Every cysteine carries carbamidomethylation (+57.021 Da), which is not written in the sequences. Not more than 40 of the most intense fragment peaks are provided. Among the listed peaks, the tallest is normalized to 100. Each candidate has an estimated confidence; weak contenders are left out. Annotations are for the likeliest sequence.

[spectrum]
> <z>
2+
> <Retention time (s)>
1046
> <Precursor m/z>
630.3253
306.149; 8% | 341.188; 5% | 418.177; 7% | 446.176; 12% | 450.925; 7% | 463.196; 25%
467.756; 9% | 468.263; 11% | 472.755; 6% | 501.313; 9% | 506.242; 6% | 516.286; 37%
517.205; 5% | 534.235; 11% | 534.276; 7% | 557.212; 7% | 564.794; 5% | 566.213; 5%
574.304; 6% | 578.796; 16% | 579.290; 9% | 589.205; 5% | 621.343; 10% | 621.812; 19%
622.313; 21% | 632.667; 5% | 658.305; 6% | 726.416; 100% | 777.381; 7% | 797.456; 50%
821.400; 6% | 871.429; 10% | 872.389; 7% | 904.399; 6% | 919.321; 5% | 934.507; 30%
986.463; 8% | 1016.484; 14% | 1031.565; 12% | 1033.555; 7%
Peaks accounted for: y6 726.416; y7 797.456; y9 2+ 516.286; y8 934.507; b4 463.196; precursor-NH3 2+ iso1 622.313; precursor-NH3 2+ 621.812; y9 1031.565; b4-NH3 446.176; b5 534.235; y4 501.313; y8 2+ 467.756; b9 986.463; b10-H2O 2+ 534.276; a5 506.242; y10-NH3 2+ 564.794; b5-NH3 517.205
Hits:
1. NNPHAPQNIVR (secure)
PTMs: none | Theoretical neutral mass: 1258.6531 Da | Mass error: -13.5 ppm | Intensity explained: 68% | Cleavages seen: 6 of 10

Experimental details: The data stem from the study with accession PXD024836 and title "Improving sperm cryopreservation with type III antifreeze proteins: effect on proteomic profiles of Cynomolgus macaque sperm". Sample conditions: organism: Macaca fascicularis; material: sperm. Cleavage enzyme: trypsin. Spectrometer: timsTOF Pro.